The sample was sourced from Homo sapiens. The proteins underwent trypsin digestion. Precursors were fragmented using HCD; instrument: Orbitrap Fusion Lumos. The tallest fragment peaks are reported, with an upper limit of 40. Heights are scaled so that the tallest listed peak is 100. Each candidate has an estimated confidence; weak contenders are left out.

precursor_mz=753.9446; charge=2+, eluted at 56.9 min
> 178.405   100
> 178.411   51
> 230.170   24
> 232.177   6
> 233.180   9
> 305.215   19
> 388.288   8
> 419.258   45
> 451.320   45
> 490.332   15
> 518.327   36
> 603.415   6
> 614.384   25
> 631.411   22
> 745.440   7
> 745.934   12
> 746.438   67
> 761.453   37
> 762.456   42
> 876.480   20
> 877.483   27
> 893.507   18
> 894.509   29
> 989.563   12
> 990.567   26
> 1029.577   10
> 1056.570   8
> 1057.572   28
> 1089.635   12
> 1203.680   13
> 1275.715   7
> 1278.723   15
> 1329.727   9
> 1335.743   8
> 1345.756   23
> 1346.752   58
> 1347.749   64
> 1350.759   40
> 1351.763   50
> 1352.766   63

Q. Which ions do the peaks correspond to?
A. y1 +K[TMTpro] 451.32, y2 +Y 614.38, y3 +F 761.45, y4 +D 876.48, y5 +L 989.56, b1 +[TMTpro]-N 419.26, b2 +V 518.33, b3 +L 631.41, b4 +D 746.44, b5 +F 893.51, b6 +Y 1056.57, a2 490.33, a3 603.42, tag ion 305.22

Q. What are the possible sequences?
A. [TMTpro]-NVLDFYK[TMTpro]
How sure: 0.99
Runners-up: none

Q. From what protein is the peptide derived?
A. Nonsense-mediated mRNA decay factor SMG5 (SMG5, Q9UPR3), residues 1004 to 1010.

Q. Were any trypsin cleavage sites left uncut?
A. None were missed.

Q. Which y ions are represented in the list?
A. y1, y2, y3, y4 and y5.

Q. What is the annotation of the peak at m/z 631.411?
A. Ion: b3. m/z: 631.411. Corresponds to the first 3 residues (NVL), charge 1+.